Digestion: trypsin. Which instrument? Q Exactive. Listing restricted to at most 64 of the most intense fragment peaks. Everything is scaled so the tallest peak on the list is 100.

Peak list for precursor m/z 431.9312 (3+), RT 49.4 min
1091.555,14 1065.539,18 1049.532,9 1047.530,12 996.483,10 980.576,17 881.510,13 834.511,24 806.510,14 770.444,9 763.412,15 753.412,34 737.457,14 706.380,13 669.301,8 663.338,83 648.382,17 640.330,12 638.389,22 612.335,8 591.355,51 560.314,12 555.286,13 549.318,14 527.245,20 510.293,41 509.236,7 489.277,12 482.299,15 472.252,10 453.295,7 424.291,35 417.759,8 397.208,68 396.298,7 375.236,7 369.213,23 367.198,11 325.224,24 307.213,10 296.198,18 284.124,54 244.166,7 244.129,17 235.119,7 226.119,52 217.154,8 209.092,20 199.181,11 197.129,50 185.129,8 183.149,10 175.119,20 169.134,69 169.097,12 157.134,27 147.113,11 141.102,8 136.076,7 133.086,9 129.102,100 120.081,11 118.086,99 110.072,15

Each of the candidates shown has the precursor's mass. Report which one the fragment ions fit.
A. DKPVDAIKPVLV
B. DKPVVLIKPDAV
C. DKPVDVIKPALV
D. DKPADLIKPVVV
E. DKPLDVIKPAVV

Candidate D, DKPADLIKPVVV. b and y ions that find a matching peak: 3 for A, 2 for B, 3 for C, 7 for D and 3 for E.

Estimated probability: 0.98
Assignments:
m/z 118.086: y1
m/z 217.154: y2
m/z 226.119: b2-H2O
m/z 244.129: b2
m/z 509.236: b5-H2O
m/z 527.245: b5
m/z 612.335: a6
m/z 640.330: b6
m/z 753.412: b7
m/z 881.510: b8